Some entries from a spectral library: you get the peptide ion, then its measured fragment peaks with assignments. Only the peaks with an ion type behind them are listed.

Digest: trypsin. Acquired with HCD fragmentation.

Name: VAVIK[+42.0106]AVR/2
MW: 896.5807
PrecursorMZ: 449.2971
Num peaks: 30
72.081 100 V immonium
86.097 18 L/I immonium
126.091 7 K(ac)-17 immonium
143.118 37 a2
158.092 1 y1-17
171.112 49 b2
175.119 13 y1
185.164 11 VI-28 internal
213.159 4 VI internal
214.156 1 K[+42.0106]A-28 internal
242.150 2 K[+42.0106]A internal
257.161 1 y2-17
258.169 1 y4^2
270.181 10 b3
274.187 4 y2
284.197 5 IK[+42.0106] internal
314.710 7 y5^2
328.197 1 y3-17
341.218 2 K[+42.0106]AV internal
345.223 12 y3
355.231 2 IK[+42.0106]A internal
355.270 1 a4
364.244 10 y6^2
383.265 4 b4
454.302 2 AVIK[+42.0106] internal
498.301 2 y4-17
515.329 31 y4
628.412 34 y5
727.480 30 y6
798.516 14 y7
Certainty: fairly high

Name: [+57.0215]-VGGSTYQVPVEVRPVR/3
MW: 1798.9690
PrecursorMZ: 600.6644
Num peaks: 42
129.102 93 a1
136.076 7 Y immonium
169.134 3 VP-28 internal
175.119 10 y1
186.124 8 y3^2
197.129 3 VP internal
214.119 21 b2
271.140 10 b3
292.129 8 YQ internal
313.708 6 y5^2
326.173 3 PVE internal
340.162 2 b4-18
358.173 4 b4
371.239 8 y3
393.177 3 TYQ internal
441.208 5 b5-18
467.777 2 y8-17^2
476.290 29 y8^2
525.825 14 y9^2
581.342 7 y10-17^2
589.854 19 y10^2
594.658 3 precursor-18^3
594.996 3 precursor-18^3+i
609.384 2 y5-17
626.409 6 y5
671.386 21 y11^2
671.887 23 y11^2+i
721.909 16 y12^2
722.411 18 y12^2+i
738.422 3 y6-17
765.426 10 y13^2
765.925 11 y13^2+i
793.937 38 y14^2
794.437 50 y14^2+i
813.442 4 b15^2
813.940 6 y15-17^2
822.447 66 y15^2
822.948 100 y15^2+i
934.547 17 y8-17
951.574 18 y8
1033.613 4 y9-17
1050.648 3 y9
Certainty: fairly high